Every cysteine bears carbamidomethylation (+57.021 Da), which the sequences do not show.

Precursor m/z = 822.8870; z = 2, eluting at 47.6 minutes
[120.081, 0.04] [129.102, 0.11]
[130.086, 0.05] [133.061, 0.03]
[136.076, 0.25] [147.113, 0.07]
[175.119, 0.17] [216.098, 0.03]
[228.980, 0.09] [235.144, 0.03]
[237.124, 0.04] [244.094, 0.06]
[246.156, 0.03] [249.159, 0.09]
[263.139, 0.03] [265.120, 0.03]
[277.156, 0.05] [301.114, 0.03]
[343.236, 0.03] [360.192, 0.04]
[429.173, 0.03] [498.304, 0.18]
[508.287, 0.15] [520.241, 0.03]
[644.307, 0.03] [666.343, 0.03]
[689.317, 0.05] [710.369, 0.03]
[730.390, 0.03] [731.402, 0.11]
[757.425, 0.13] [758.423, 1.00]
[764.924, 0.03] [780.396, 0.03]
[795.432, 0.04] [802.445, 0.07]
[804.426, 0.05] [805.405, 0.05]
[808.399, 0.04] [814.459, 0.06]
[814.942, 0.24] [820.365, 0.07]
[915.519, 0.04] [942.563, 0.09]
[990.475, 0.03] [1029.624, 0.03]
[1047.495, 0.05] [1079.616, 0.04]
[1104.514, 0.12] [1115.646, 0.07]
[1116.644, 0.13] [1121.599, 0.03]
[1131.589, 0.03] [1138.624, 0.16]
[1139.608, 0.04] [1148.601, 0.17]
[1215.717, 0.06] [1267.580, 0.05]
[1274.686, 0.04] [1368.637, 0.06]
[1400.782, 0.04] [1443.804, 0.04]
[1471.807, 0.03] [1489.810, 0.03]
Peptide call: IYTYGGGIMGQ[Deamidated]ADAAR
Estimated probability: 90%
Formula: C71H109N19O24S; Calculated monoisotopic mass: 1643.7614 Da; Mass error: -1.2 ppm; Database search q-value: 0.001; Stretches of unproven order: I1-Y2, G7-I8, G10-A14
Peak identities: {"136.076": "Y immonium", "175.119": "y1", "1104.514": "y12", "249.159": "a2", "820.365": "y8", "1368.637": "y14", "1267.580": "y13", "689.317": "y7", "1047.495": "y11", "277.156": "b2", "360.192": "b3-H2O", "246.156": "y2", "990.475": "y10"}

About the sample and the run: Cleaved with trypsin. Instrument: Orbitrap Exploris 480; fragmentation: HCD.